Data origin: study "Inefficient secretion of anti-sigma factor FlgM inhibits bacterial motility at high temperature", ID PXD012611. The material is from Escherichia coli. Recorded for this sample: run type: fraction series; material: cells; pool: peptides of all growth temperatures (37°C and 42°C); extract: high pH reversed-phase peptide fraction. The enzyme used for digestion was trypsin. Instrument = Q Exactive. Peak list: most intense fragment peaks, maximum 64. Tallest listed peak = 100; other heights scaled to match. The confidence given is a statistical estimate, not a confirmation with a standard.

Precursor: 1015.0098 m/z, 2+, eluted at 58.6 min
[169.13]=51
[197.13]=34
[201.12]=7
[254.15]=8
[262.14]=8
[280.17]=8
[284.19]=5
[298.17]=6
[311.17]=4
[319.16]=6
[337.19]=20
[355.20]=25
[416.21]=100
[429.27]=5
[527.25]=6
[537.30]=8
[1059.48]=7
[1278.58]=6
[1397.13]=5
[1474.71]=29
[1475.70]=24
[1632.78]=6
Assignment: VTPVGTPVTEEDFLQPGN(deam)K - 90%
Mods: deamidation on N18; Chemical formula: C90H141N21O32; Calculated mass: 2028.0052 Da; Cleavages seen: 8 of 18; Protein match: Fructose-1,6-bisphosphatase class 1 (fbp, Q8XCF0); Position in protein: 134-152; Neutral mass: 2028.005 Da
Matched peaks:
mz,ion
169.13,int. PV-CO
197.13,int. PV
201.12,b2
254.15,int. PVG
262.14,y2
280.17,b3-H2O
298.17,b3
319.16,y3
355.20,int. TPVG
416.21,y4
527.25,y5-NH3
537.30,b6-H2O
1278.58,y11
1474.71,y13
1632.78,y15